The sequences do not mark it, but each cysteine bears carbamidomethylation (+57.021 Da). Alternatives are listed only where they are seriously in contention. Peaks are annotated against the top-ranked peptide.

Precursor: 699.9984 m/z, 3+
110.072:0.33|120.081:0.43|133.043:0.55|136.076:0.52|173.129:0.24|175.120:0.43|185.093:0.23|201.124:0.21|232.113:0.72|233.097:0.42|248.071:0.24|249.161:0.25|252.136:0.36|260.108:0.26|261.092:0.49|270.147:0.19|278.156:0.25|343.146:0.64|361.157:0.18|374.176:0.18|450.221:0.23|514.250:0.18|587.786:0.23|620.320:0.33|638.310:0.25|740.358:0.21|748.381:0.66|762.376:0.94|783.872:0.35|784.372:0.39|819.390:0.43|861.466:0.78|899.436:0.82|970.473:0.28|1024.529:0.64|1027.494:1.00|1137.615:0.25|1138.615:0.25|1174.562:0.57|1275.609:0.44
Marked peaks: {"278.156": "y_2 +MK", "784.372": "y_13^2", "970.473": "y_16^2 +IQM", "110.072": "Imm-H", "120.081": "Imm-F"}
Best candidate: TGIQMNTNFFHETGLEMK
Assignment confidence: 60%
Alternatives: none in contention
Neutral mass: 2096.973 Da

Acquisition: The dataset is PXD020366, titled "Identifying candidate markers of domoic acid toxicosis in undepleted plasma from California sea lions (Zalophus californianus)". Sample: Zalophus californianus. The sample: material: plasma, undepleted. enzyme=trypsin. For these measurements the instrument was Orbitrap Fusion Lumos.